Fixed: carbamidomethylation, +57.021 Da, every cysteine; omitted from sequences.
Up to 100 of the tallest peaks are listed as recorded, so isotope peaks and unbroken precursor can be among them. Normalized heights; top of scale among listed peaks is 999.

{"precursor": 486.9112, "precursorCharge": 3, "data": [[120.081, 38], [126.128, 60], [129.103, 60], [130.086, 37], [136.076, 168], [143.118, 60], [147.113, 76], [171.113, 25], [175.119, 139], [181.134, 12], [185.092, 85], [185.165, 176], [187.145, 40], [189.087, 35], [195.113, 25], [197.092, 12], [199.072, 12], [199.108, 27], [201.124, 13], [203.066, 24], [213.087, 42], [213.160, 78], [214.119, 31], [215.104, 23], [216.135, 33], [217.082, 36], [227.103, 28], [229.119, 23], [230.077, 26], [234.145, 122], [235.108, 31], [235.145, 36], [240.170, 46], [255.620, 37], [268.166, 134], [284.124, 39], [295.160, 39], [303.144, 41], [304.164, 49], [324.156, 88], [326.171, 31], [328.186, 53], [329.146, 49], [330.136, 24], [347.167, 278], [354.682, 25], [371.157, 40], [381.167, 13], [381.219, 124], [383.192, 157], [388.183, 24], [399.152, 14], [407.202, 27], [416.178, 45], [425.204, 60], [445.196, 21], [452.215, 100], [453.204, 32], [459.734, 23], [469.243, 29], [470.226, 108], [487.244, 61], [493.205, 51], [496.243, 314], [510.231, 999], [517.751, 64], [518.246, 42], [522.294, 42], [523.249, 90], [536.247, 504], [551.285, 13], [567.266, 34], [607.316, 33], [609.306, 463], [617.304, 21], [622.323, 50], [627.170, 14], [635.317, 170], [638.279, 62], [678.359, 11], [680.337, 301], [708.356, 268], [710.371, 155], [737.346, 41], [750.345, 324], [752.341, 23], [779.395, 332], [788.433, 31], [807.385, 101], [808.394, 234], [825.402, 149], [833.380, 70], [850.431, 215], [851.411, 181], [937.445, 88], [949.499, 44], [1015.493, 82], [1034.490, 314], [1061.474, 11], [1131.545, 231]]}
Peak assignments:
510.231 y4
779.395 b8
1034.490 y10
680.337 y6
347.167 y3
708.356 b7
808.394 y8
1131.545 y11
850.431 b9
185.165 a2
136.076 immonium Y
175.119 y1
452.215 internal PPEGA
523.249 internal PPEGAA
937.445 y9
324.156 internal PPE
185.092 internal DP-CO
213.160 b2
517.751 y10 2+
143.118 internal AV-CO
328.186 b3
493.205 y4-NH3
329.146 internal EGAA
949.499 b10
213.087 internal DP
522.294 b5
284.124 internal PEG
255.620 y4 2+
326.171 internal LDP
227.103 internal PE
199.108 internal PE-CO
195.113 internal PP
171.113 internal AV
229.119 internal LD
201.124 internal LD-CO
Call: VLDPPEGAAVYGDR [99%]
Mods: none
Elemental formula: C64H99N17O22
Theoretical neutral mass: 1457.7151 Da
Precursor mass error: -2.3 ppm
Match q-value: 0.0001
Protein's organism: Trichoplusia ni
Order not shown by the fragments: V1-L2, G12-D13

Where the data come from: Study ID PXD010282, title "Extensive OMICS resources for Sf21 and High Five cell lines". Organisms in this study: Spodoptera frugiperda and Trichoplusia ni. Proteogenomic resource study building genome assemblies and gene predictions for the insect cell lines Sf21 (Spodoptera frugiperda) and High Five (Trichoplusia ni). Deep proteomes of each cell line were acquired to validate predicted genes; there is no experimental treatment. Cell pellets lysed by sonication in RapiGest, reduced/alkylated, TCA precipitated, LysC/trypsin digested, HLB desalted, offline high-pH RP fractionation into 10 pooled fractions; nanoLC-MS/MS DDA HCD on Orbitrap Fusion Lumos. Experimental condition: strain: High Five; material: cells; extract: tryptic peptides, high pH reversed-phase prefractionated; method: MaxQuant Andromeda peak list, HCD FTMS. The digestion used trypsin. These are deconvoluted peaks, so an ion of higher charge, the precursor included, can appear at its 1+ m/z.